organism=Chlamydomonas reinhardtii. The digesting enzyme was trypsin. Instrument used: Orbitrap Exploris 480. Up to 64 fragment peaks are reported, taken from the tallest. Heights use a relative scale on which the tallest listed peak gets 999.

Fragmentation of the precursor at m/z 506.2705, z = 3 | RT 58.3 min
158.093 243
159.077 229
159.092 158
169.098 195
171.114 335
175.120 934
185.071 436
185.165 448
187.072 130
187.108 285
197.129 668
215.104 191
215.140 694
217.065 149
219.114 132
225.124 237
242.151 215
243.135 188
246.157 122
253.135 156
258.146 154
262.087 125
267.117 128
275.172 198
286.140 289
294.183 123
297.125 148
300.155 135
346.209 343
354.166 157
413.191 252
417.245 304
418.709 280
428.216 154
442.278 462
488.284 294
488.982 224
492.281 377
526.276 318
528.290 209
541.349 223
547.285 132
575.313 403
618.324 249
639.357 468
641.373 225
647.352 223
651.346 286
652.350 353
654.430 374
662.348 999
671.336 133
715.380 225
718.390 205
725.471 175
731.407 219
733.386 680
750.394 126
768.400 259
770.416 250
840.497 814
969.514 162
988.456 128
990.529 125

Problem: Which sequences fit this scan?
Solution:
* AAVADVSGLASSAAAGAK (0.99)

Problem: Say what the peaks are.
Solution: y3 at 275.17, y4 at 346.21, y5 at 417.25, y6 at 488.28, y7 at 575.31, y8 at 662.35, y9 at 733.39, y12 at 990.53, b3 at 242.15, b5 at 428.22, b8 at 671.34, y3-NH3 at 258.15, y9-H2O at 715.38, internal VAD at 286.14

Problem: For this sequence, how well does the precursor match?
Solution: The calculated m/z equals 506.2704; accordingly, the error equals +0.3 ppm.

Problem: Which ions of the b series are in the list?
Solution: b3, b5 and b8.

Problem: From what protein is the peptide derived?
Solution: Uncharacterized protein (CHLRE_06g263250v5, A0A2K3DMT2), residues 76 to 93.

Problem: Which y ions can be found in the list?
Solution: y3, y4, y5, y6, y7, y8, y9 and y12.